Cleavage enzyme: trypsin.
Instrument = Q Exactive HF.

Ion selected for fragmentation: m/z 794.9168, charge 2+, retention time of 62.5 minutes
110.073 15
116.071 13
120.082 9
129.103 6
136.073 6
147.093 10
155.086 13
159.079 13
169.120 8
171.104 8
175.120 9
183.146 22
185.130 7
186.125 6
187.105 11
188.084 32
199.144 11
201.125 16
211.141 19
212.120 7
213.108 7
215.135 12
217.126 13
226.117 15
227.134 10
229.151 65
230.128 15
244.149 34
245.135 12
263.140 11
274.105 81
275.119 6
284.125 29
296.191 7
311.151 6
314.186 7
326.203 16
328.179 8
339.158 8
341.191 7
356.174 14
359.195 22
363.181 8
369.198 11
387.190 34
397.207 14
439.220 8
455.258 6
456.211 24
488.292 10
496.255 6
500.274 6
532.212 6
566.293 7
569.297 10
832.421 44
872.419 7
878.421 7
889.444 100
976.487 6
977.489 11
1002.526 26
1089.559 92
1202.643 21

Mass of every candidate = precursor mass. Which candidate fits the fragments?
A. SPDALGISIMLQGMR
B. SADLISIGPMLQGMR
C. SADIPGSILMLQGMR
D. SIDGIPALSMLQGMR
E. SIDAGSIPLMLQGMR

The answer is B.

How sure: very strong
Fragment annotation: 159.079 b2; 175.120 y1; 201.125 IS internal; 245.135 ML internal; 274.105 b3; 359.195 a4; 363.181 y3; 387.190 b4; 500.274 b5; 569.297 b6-H2O; 832.421 y7; 872.419 y8-NH3; 889.444 y8; 1002.526 y9; 1089.559 y10; 1202.643 y11